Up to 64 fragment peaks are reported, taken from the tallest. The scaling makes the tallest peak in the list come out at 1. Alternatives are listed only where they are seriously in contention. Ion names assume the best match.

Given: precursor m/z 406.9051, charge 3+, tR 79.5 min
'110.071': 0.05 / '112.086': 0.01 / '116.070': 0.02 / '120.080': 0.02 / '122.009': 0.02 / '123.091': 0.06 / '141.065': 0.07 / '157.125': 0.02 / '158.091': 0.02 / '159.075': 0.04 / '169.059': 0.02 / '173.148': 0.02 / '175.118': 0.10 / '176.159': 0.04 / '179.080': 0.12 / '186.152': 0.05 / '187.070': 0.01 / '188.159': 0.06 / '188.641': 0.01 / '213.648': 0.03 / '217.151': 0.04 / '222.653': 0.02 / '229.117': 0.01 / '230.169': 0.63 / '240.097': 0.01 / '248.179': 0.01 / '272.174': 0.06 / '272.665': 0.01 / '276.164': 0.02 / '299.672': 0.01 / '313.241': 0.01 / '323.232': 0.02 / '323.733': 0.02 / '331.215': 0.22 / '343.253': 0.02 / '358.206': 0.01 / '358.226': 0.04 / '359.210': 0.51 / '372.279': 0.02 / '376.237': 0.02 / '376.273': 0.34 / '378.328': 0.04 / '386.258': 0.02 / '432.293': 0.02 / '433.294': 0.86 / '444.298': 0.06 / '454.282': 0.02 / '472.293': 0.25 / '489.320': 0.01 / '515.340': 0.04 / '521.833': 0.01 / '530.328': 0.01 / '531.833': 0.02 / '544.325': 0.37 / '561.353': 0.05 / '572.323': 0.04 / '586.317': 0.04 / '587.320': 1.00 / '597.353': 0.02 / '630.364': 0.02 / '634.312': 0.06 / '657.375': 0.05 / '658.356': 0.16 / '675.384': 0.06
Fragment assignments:
376.273 → y1
188.641 → y1++
433.294 → y2
217.151 → y2++
561.353 → y3
359.210 → b1
472.293 → b2
587.320 → b3
658.356 → b4
544.325 → y3-NH3
272.665 → y3-NH3++
454.282 → b2-H2O
331.215 → a1
444.298 → a2
630.364 → a4
159.075 → int(DA-CO)
187.070 → int(DA)
229.117 → int(ID)
230.169 → cleaved tag
Candidate: [TMT6plex]-EIDAQGK[TMT6plex]
Match confidence: probable
Precursor error: -7.1 ppm
Intensity explained: 76%
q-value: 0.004
Observed mass: 1217.693 Da
Order not fixed by the main ion series: none

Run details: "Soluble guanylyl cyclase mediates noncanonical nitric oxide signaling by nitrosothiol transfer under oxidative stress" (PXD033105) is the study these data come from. Species in the dataset: Mus musculus and Rattus norvegicus. The digestion used trypsin. Spectra from Q Exactive HF.